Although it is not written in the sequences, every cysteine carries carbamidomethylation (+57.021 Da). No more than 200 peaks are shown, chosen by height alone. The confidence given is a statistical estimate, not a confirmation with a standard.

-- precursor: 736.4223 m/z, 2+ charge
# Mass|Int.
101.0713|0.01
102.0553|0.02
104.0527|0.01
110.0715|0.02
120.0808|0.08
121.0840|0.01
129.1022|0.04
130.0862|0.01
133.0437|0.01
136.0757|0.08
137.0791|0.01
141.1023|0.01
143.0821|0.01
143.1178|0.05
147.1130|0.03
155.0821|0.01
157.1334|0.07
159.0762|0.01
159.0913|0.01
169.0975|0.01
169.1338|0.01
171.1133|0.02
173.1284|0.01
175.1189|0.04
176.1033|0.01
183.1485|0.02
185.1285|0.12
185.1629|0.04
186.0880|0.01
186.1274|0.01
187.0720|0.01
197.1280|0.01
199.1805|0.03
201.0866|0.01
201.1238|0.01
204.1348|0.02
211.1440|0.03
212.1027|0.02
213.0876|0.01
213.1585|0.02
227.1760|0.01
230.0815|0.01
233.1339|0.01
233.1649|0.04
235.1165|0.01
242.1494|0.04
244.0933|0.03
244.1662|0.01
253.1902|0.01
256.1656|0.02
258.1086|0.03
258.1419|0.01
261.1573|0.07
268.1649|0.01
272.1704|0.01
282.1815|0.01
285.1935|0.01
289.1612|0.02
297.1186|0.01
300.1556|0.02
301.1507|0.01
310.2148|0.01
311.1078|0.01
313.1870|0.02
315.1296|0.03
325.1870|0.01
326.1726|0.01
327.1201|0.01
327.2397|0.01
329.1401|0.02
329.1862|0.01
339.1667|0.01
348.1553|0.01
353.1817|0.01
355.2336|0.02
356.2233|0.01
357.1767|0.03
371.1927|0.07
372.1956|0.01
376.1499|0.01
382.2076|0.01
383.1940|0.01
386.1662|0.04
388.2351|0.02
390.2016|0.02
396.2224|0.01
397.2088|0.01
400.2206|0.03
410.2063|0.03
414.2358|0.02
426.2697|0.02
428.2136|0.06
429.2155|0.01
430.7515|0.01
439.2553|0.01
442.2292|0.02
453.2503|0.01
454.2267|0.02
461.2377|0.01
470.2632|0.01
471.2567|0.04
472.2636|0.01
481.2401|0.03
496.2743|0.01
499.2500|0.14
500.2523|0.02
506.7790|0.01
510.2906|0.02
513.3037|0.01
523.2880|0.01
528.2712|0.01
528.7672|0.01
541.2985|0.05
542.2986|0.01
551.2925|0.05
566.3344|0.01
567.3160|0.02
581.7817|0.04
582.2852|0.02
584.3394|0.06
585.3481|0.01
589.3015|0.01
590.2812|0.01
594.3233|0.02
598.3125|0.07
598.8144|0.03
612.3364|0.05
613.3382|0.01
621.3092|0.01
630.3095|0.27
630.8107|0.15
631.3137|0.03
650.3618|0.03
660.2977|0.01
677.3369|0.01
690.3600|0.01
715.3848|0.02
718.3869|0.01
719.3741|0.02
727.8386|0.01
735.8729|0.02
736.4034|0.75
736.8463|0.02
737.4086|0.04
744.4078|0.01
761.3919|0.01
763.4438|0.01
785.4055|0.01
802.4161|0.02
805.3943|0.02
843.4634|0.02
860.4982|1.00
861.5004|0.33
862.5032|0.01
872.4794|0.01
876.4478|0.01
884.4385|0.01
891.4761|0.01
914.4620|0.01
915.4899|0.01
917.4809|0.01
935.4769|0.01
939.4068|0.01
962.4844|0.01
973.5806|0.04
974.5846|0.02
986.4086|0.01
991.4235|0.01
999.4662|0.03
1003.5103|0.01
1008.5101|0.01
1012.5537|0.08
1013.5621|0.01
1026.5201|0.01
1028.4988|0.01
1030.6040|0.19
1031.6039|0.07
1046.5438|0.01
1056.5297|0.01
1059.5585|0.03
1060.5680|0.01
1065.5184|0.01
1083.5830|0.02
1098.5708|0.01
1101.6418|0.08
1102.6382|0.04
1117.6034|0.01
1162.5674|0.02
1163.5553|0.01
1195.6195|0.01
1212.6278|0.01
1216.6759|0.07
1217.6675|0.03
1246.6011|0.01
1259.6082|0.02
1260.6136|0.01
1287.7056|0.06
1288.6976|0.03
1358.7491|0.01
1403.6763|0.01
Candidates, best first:
1) LAADAGIPLVYVNR - fairly confident
Mods: none | Theoretical neutral mass: 1470.8195 Da | Matched intensity: 48% | Bond coverage: 12 of 13 | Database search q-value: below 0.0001
Peak labels:
- immonium Y, 136.0757
- immonium Y isotope, 137.0791
- internal-AA, 143.0821
- internal-GI-CO, 143.1178
- a2, 157.1334
- internal-AD-CO, 159.0762
- internal-GI, 171.1133
- y1, 175.1189
- internal-IP-CO, 183.1485
- b2, 185.1285
- internal-LV-CO, 185.1629
- internal-AD, 187.0720
- internal-IP, 211.1440
- internal-LV, 213.1585
- internal-AGI, 242.1494
- b3, 256.1656
- internal-AAD, 258.1086
- internal-GIP, 268.1649
- y2, 289.1612
- internal-PLV, 310.2148
- internal-ADAG, 315.1296
- b4-H2O, 353.1817
- b4, 371.1927
- b4 isotope, 372.1956
- a5, 414.2358
- y7²⁺, 430.7515
- b5, 442.2292
- a6, 471.2567
- a6 isotope, 472.2636
- b6-H2O, 481.2401
- b6, 499.2500
- b6 isotope, 500.2523
- y4, 551.2925
- a7, 584.3394
- a7 isotope, 585.3481
- b7-H2O, 594.3233
- b7, 612.3364
- b7 isotope, 613.3382
- y5, 650.3618
- y6, 763.4438
- y7, 860.4982
- y7 isotope, 861.5004
- y7 2nd isotope, 862.5032
- y8, 973.5806
- y8 isotope, 974.5846
- y9, 1030.6040
- y9 isotope, 1031.6039
- y10, 1101.6418
- y10 isotope, 1102.6382
- y11, 1216.6759
- y12, 1287.7056
- y12 isotope, 1288.6976
- y13, 1358.7491
Probable second peptide in the scan: DGAIAGLVVQDPYR, charge 2, m/z 737.39; its peaks: b3 244.0933, b4 357.1767, b5 428.2136, y10 1117.6034

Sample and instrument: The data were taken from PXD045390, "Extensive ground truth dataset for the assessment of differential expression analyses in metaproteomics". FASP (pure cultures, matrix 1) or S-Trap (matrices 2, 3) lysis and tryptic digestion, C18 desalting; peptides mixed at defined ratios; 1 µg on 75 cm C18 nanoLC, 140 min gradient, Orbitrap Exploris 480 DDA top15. The proteins underwent trypsin digestion. Which instrument and fragmentation? Orbitrap Exploris 480 and HCD.